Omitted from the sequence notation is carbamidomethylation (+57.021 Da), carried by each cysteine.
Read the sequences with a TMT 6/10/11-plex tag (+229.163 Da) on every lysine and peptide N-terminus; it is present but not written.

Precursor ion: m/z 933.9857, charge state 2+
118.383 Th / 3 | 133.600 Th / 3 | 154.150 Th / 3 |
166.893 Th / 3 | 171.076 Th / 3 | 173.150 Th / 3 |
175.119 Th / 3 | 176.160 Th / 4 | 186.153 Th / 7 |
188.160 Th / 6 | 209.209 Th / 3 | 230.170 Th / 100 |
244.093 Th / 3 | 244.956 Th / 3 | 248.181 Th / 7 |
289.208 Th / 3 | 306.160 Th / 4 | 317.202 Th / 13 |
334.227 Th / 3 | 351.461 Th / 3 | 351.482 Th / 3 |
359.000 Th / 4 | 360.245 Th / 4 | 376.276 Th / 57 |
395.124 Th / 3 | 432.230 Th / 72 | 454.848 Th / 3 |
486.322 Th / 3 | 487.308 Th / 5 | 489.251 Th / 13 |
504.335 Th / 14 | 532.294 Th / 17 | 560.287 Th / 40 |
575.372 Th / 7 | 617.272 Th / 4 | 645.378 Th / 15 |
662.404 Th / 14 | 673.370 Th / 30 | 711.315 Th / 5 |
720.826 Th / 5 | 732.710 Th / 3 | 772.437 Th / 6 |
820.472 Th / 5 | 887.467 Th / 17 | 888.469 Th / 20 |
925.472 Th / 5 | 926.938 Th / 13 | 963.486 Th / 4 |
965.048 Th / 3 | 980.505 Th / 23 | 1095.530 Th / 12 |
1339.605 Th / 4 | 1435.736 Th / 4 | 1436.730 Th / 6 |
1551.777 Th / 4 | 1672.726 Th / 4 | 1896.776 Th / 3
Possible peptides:
#1 SDGALVDCGTSAQK, near certain
Chemical formula: C71[13C]8H133N19[15N]2O28S
Monoisotopic mass: 1865.9559 Da
Error: +0.5 ppm
Intensity explained: 80%
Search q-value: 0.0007
Protein: Sepiapterin reductase (Spr, Q64105)
Position in protein: 228-241
Marked peaks: 376.276 [y1 +K]; 504.335 [y2 +Q]; 575.372 [y3 +A]; 662.404 [y4 +S]; 820.472 [y6 +GT]; 980.505 [y7 +C]; 1095.530 [y8 +D]; 1435.736 [y12]; 317.202 [b1 +S]; 432.230 [b2 +D]; 489.251 [b3 +G]; 560.287 [b4 +A]; 673.370 [b5 +L]; 772.437 [b6 +V]; 887.467 [b7 +D]; 486.322 [y2-H2O]; 487.308 [y2-NH3]; 645.378 [y4-NH3]; 963.486 [y7-NH3]; 289.208 [a1]; 532.294 [a4]; 925.472 [precursor-NH3++]; 244.093 [internal DGA]; 230.170 [tag ion]; 888.469 [b7 M+1]; 1436.730 [y12 M+1]

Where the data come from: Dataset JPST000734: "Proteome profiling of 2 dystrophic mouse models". Sample organism: Mus musculus. The sample: strain: C57BL/6 background; material: tibialis anterior muscle; health: mixed: healthy and Duchenne muscular dystrophy models; time: 16 weeks of age; multiplexed genotypes: wild type, mdx, mdx52 (3 mice each); fraction: IEF fraction 21. Protease used: trypsin. Instrument = Q Exactive; fragmentation = HCD.